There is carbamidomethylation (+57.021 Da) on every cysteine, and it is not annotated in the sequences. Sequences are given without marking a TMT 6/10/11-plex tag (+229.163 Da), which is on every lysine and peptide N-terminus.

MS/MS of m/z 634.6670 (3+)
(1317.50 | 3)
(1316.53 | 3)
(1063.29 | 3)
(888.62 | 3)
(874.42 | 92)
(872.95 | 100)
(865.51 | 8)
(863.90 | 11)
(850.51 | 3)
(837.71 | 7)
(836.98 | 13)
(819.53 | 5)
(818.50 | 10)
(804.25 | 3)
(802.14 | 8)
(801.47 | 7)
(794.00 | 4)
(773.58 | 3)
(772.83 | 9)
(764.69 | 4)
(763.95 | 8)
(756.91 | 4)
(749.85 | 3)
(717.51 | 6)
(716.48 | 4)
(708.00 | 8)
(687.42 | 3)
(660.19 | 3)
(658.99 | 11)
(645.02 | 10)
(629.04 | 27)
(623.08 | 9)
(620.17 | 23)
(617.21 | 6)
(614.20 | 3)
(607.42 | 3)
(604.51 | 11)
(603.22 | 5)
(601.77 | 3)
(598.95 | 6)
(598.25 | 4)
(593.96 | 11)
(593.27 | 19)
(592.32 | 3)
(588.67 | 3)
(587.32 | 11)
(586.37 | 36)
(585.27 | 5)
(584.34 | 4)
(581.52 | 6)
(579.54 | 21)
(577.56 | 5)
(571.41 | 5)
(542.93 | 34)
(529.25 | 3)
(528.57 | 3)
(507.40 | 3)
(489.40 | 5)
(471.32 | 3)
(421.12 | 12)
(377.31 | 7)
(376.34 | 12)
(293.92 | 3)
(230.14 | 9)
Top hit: AGLNCSTETMPIK with a sodium ion in place of a proton (+21.982 Da) (unlocalised) - 90%
Source protein: Eukaryotic translation initiation factor 2 subunit 1 (Eif2s1, Q6ZWX6); Position in protein: 214-226; Species: Mus musculus; Observed mass: 1900.979 Da
What each peak is:
mz,ion
376.34,y(1)
489.40,y(2)
586.37,y(3)
717.51,y(4)
818.50,y(5)
579.54,y(8) 2+
1317.50,y(9)
716.48,y(10) 2+
772.83,y(11) 2+
585.27,b(4)
542.93,b(8) 2+
593.27,b(9) 2+
1316.53,b(10)
658.99,b(10) 2+
629.04,prec-H2O 3+
587.32,y(3) iso1
819.53,y(5) iso1

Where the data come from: The study covers Homo sapiens and Mus musculus. Proteolysis: trypsin. The experiment used CID for fragmentation. Expect fragment mass errors of up to 0.5 m/z.